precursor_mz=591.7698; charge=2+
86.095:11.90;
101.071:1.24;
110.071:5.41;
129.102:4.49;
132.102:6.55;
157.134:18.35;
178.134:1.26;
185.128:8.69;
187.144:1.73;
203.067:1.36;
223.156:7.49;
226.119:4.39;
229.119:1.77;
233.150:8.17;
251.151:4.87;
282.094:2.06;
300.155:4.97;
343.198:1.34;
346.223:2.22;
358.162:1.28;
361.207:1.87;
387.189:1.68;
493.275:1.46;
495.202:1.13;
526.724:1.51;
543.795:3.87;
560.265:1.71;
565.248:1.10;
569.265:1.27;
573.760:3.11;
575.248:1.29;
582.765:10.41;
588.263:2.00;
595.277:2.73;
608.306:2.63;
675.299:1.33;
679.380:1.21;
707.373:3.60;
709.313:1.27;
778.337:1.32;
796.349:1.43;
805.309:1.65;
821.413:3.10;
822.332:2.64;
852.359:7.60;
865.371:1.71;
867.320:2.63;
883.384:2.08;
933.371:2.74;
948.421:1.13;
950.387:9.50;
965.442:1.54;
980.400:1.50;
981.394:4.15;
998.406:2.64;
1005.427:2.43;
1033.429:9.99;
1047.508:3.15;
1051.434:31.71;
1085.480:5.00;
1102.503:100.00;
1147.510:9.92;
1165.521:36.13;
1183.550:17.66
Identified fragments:
| m/z | ion |
|---|---|
| 86.095 | immonium L/I |
| 101.071 | immonium Q |
| 132.102 | y(1) |
| 157.134 | a(2) |
| 185.128 | b(2) |
| 233.150 | y(2) |
| 300.155 | b(3) |
| 343.198 | y(3)-H2O |
| 361.207 | y(3) |
| 387.189 | b(4) |
| 560.265 | a(6) |
| 582.765 | precursor-H2O^2+ |
| 588.263 | b(6) |
| 595.277 | y(5) |
| 675.299 | b(7) |
| 709.313 | y(6) |
| 778.337 | y(7)-H2O |
| 796.349 | y(7) |
| 805.309 | b(8)-NH3 |
| 822.332 | b(8) |
| 865.371 | y(8)-H2O |
| 883.384 | y(8) |
| 933.371 | b(9)-NH3 |
| 950.387 | b(9) |
| 980.400 | y(9)-H2O |
| 981.394 | y(9)-NH3 |
| 998.406 | y(9) |
| 1033.429 | b(10)-H2O |
| 1051.434 | b(10) |
Peptide call: ALDSSNSM[Oxidation]QTI 99%
Modifications: oxidation on M8 | Molecular formula: C46H79N13O21S | Monoisotopic mass: 1181.5234 Da | Protein match: Keratin, type I cytoskeletal 18 (KRT18, P05783) | Location: 395-405 | Species: Homo sapiens | Precursor neutral mass: 1181.525 Da | Residues the ladder does not order: A1-L2

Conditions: Species of origin: Homo sapiens. Sample conditions: run type: fraction series; strain: SK-N-MC expressing HLA-A*02:01; material: cells; health: Ewing sarcoma; treatment: untreated; extract: HLA class I peptides (bb7.2 immunoprecipitation); fraction: 5. Prep note: protease digestion skipped. The spectra were recorded on Orbitrap Fusion.